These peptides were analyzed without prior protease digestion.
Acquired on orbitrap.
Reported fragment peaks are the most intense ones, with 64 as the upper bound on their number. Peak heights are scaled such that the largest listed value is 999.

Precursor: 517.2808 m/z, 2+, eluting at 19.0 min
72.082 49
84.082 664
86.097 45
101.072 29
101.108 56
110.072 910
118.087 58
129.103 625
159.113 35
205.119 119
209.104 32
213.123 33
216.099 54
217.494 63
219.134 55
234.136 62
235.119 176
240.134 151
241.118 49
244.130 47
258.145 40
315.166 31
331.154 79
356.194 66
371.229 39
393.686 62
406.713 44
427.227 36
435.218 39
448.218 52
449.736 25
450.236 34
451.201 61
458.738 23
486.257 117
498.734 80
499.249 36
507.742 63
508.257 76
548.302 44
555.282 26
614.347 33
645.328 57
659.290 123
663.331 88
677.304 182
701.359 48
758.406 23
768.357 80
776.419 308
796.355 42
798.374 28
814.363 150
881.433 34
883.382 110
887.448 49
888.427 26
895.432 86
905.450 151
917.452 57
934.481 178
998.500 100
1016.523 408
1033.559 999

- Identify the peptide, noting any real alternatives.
  KELDKSQSV, probability 99%

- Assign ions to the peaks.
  {"72.08": "V immonium", "84.08": "K-NH3 immonium", "86.10": "L/I immonium", "101.07": "Q immonium", "101.11": "a1", "118.09": "y1", "205.12": "y2", "235.12": "b4-NH3²⁺", "240.13": "b2-H2O", "241.12": "b2-NH3", "258.15": "b2", "315.17": "y3-H2O", "371.23": "b3", "406.71": "b7-NH3²⁺", "449.74": "b8-H2O²⁺", "450.24": "b8-NH3²⁺", "458.74": "b8²⁺", "486.26": "b4", "548.30": "y5", "614.35": "b5", "645.33": "y6-H2O", "663.33": "y6", "758.41": "y7-H2O", "776.42": "y7", "887.45": "y8-H2O", "888.43": "y8-NH3", "905.45": "y8", "1033.56": "p"}
Probable co-eluting peptide: HPNQEAHSL/2 at m/z 516.75, with y2 219.13, y3 356.19, y4 427.23, b6 677.30, y7 798.37, b7 814.36, y8 895.43